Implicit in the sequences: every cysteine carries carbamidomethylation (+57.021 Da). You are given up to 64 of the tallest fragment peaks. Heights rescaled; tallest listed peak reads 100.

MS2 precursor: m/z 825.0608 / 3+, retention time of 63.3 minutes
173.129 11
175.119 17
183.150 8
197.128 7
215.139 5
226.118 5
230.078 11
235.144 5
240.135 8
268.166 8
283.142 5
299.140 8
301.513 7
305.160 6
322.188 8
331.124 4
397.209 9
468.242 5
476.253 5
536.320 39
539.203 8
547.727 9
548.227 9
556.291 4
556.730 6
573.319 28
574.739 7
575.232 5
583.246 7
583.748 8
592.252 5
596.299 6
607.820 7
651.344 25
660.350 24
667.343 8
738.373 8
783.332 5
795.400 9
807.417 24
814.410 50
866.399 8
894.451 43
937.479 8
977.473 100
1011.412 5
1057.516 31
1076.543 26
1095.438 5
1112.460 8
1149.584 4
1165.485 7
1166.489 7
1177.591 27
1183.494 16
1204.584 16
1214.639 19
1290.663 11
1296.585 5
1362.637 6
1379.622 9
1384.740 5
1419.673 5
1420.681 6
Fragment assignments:
- 175.119: y1
- 197.128: int(LT-H2O)
- 215.139: int(LT)
- 230.078: b2
- 305.160: y2-NH3
- 322.188: y2
- 331.124: b3
- 536.320: y4
- 547.727: b10-H2O²⁺
- 548.227: b10-NH3²⁺
- 556.730: b10²⁺
- 583.246: b11-H2O²⁺
- 583.748: b11-H2O²⁺ M+1
- 592.252: b11²⁺
- 651.344: y5
- 783.332: b7
- 814.410: y6
- 977.473: y7
- 1011.412: b9
- 1076.543: y8
- 1095.438: b10-NH3
- 1112.460: b10
- 1165.485: b11-H2O
- 1166.489: b11-H2O M+1
- 1177.591: y9
- 1183.494: b11
- 1290.663: y10
- 1296.585: b12
- 1379.622: b13-H2O
Leading candidate: DNTDSLHNNTALTVYYDTIFR (almost certain, 99%)
PTMs: none | Elemental formula: C108H161N29O38 | Mass error: +2.0 ppm | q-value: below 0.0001 | Order not fixed by the main ion series: D1-N2, D4-H7, T18-I19

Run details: The sample analysed here came from Streptomyces peucetius subsp. caesius. The peptides result from digestion with trypsin. Recorded with HCD fragmentation (instrument: Q Exactive HF).